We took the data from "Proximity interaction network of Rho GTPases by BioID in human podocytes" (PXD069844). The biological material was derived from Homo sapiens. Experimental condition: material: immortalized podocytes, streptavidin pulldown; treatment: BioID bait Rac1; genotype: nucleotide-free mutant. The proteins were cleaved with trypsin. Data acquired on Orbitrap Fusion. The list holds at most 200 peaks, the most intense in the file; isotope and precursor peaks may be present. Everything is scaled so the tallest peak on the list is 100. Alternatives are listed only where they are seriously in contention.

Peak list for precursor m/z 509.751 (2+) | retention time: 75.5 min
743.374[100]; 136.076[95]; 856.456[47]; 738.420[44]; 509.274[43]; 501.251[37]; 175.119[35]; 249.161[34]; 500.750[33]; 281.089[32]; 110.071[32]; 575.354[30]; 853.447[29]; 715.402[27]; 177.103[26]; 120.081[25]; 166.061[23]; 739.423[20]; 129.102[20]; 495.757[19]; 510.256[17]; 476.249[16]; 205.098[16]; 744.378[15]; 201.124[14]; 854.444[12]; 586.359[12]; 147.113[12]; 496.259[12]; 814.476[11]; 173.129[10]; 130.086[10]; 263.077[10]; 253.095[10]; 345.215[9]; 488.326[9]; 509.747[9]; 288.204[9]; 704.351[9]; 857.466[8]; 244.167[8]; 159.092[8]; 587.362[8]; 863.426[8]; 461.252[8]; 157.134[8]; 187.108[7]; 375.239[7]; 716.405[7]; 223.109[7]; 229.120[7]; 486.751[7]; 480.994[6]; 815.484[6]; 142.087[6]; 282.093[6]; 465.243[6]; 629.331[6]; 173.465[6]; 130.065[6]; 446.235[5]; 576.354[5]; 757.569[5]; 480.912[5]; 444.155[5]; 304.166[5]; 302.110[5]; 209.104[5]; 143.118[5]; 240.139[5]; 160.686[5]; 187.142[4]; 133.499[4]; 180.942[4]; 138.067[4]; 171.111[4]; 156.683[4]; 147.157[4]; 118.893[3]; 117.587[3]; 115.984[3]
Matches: {"(fo)-HDYSLSLR": 0.90}
Mods: formylation on the N-terminus | Molecular formula: C44H67N13O15 | Calculated monoisotopic mass: 1017.4880 Da | Share of listed intensity explained: 40% | Cleavages seen: 7 of 7 | Source protein: SH2 domain-containing adapter protein B (SHB, Q15464) | Organism: Homo sapiens | Precursor neutral mass: 1017.487 Da
Peak assignments: immonium H 110.071, immonium Y 136.076, a1 138.067, b1 166.061, y1 175.119, a2 253.095, b2-H2O 263.077, b2 281.089, b2 M+1 282.093, y2 288.204, y3 375.239, b3 444.155, y4 488.326, prec-H2O++ 500.750, prec-H2O++ M+1 501.251, y5 575.354, y5 M+1 576.354, y6 738.420, y6 M+1 739.423, y7 853.447, y7 M+1 854.444